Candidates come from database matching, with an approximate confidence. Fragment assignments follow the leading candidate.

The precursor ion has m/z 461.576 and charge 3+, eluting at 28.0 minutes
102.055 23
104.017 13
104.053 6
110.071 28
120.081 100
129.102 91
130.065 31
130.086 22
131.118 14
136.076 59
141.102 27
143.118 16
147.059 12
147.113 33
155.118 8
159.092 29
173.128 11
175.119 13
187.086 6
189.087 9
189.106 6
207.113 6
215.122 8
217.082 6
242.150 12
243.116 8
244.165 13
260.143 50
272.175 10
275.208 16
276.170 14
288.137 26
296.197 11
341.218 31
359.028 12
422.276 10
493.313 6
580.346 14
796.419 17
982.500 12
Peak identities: immonium E = 102.06, immonium F = 120.08, y1-H2O = 129.10, y1-NH3 = 130.09, y1 = 147.11, immonium W = 159.09, a2 = 260.14, y2 = 275.21, b2 = 288.14, y3 = 422.28, y4 = 493.31, y5 = 580.35, y7 = 796.42, y8 = 982.50
Candidate sequences:
1. LC(pam)IWSESAFKK	75%

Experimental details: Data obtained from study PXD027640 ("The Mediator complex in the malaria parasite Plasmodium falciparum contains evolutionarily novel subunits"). The sample analysed here came from Plasmodium falciparum 3D7. The digest was prepared with trypsin. The instrument used was Q Exactive.